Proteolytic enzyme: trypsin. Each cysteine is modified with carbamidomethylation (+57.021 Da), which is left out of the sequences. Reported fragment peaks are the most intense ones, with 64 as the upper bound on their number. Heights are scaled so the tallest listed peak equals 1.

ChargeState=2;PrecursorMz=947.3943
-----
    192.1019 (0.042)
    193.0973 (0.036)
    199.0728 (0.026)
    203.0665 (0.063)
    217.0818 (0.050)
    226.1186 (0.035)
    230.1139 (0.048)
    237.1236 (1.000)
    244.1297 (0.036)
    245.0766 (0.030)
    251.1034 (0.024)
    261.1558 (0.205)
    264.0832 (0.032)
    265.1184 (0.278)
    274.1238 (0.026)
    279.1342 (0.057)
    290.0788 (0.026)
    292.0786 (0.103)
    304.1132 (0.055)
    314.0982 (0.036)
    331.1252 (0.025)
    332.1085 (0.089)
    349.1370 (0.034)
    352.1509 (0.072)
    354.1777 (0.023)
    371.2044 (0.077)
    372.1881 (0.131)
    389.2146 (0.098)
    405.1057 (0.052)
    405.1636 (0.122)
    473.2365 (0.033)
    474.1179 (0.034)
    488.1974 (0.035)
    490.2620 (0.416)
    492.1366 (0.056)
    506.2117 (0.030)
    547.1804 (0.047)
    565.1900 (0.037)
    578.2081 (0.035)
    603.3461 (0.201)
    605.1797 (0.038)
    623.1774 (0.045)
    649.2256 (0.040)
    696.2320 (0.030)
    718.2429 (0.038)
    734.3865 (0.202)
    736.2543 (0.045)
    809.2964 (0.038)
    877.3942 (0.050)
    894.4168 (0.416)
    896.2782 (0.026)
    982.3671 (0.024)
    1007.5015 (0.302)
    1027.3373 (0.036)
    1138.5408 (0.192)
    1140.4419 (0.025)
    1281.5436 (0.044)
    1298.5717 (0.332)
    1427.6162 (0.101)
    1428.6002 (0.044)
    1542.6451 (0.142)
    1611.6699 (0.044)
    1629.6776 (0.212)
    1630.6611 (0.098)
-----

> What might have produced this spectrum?
TYSN[Deamidated]ECMLCMLTQNK, 98%

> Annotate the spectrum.
203.0665 → internal SN[Deamidated]
217.0818 → internal N[Deamidated]E-CO
230.1139 → internal TQ
237.1236 → a2
244.1297 → y2-NH3
245.0766 → internal N[Deamidated]E
251.1034 → internal YS
261.1558 → y2
264.0832 → internal CM-CO
265.1184 → b2
274.1238 → internal LC
290.0788 → internal EC
292.0786 → internal CM
314.0982 → internal SN[Deamidated]E-H2O
332.1085 → internal SN[Deamidated]E
352.1509 → b3
371.2044 → y3-H2O
372.1881 → y3-NH3
389.2146 → y3
405.1057 → internal N[Deamidated]EC
405.1636 → internal CML
473.2365 → y4-NH3
490.2620 → y4
492.1366 → internal SN[Deamidated]EC
506.2117 → internal CMLT
565.1900 → internal CMLC
578.2081 → b5-H2O
603.3461 → y5
734.3865 → y6
877.3942 → y7-NH3
894.4168 → y7
982.3671 → b8-H2O
1007.5015 → y8
1138.5408 → y9
1281.5436 → y10-NH3
1298.5717 → y10
1427.6162 → y11
1542.6451 → y12
1611.6699 → y13-H2O
1629.6776 → y13

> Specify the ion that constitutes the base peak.
The identity of the m/z 237.1236 peak is a2: the first 2 residues (TY), charge 1+, minus CO.

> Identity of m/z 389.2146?
The ion at m/z 389.2146 is y3, corresponding to the last 3 residues (QNK), charge 1+.

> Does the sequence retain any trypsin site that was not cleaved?
No missed cleavages.

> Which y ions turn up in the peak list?
y2, y3, y4, y5, y6, y7, y8, y9, y10, y11, y12 and y13.